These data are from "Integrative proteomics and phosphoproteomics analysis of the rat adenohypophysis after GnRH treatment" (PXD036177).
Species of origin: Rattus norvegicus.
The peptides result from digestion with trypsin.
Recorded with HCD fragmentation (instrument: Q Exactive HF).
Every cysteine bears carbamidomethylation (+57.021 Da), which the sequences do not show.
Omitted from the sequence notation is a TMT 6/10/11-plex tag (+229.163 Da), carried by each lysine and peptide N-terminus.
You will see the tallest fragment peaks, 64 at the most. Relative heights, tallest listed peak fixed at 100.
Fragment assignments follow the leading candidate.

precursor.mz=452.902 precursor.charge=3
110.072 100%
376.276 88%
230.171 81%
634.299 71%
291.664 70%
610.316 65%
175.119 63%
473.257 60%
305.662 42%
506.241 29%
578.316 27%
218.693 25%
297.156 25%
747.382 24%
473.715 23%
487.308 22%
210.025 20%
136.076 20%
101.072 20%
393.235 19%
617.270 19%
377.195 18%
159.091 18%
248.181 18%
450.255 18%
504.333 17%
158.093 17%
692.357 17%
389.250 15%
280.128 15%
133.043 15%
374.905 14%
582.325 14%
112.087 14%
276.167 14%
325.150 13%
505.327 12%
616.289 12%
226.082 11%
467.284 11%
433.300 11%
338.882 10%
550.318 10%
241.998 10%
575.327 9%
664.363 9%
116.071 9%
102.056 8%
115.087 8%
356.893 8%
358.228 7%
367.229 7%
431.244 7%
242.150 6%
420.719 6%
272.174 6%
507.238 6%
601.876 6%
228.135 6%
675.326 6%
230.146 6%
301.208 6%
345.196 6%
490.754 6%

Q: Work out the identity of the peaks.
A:
175.119 → y1
377.195 → y3
506.241 → y4
634.299 → y5
747.382 → y6
358.228 → b1
473.257 → b2
610.316 → b3
305.662 → b3++
490.754 → b6++
158.093 → y1-NH3
616.289 → y5-H2O
617.270 → y5-NH3
582.325 → a3
101.072 → imm Q
102.056 → imm E
110.072 → imm H
112.087 → imm R-NH3
230.171 → whole tag

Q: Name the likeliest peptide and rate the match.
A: {"QDHIQEAMR": "99%"}